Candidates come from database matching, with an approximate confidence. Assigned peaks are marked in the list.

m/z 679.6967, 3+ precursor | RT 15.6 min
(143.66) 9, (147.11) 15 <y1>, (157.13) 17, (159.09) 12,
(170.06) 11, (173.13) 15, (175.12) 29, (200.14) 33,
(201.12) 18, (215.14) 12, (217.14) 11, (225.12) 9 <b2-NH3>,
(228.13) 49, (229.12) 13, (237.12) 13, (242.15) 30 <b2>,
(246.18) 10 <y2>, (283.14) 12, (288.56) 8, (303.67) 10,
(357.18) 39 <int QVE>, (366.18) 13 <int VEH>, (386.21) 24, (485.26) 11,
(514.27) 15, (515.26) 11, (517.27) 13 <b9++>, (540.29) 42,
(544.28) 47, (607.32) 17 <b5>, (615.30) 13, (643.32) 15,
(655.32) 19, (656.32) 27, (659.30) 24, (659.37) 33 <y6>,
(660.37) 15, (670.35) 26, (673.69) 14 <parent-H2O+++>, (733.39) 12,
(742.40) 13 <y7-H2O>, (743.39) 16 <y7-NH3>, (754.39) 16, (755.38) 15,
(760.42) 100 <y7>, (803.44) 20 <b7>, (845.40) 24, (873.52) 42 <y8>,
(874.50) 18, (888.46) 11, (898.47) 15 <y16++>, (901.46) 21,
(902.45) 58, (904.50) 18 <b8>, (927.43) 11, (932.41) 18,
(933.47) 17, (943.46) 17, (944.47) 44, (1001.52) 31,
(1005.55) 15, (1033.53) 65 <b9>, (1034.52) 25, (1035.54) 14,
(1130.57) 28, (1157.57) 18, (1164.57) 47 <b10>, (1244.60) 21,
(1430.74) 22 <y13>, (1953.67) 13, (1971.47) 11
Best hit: LQVEHPVTEMITGQDLVK
Conf.: confident
Modifications: none
Chemical formula: C89H149N23O29S
Theoretical neutral mass: 2036.0612 Da
Error: +3.5 ppm
Share of listed intensity explained: 35%
Cleavages seen: 10 of 17
Observed mass: 2036.068 Da
Stretches of unproven order: L1-Q2, V3-H5, P6-V7, G13-L16

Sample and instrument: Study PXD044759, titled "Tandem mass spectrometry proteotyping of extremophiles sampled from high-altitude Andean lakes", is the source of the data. Recorded for this sample: organism: unclassified Chromatiaceae bacterium; strain: isolate SS13; material: cells. Proteins were digested with trypsin. Source instrument: Q Exactive HF.